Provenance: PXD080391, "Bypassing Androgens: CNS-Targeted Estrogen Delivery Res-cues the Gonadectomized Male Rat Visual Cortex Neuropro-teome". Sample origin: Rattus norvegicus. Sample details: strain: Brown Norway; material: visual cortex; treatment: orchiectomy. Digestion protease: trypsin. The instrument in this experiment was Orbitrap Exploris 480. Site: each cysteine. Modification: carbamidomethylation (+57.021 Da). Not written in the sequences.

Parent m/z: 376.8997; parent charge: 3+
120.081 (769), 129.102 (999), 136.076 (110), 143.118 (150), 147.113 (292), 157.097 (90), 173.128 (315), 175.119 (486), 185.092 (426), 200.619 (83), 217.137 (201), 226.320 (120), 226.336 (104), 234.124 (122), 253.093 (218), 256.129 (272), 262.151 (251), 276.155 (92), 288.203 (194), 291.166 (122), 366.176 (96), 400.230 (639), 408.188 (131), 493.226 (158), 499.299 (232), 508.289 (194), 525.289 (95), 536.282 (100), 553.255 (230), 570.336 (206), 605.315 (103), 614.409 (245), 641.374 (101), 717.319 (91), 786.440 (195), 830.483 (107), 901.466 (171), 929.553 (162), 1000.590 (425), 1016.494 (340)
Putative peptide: KAVTDLLGRR, probability 99%
Chemical formula: C48H89N17O14 | Theoretical neutral mass: 1127.6775 Da | Precursor mass error: -0.2 ppm | Intensity explained: 15% | Cleavages seen: 5 of 9 | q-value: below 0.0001
Interpreted peaks: 175.12: y1, 1000.59: y9, 614.41: y5, 929.55: y8, 830.48: y7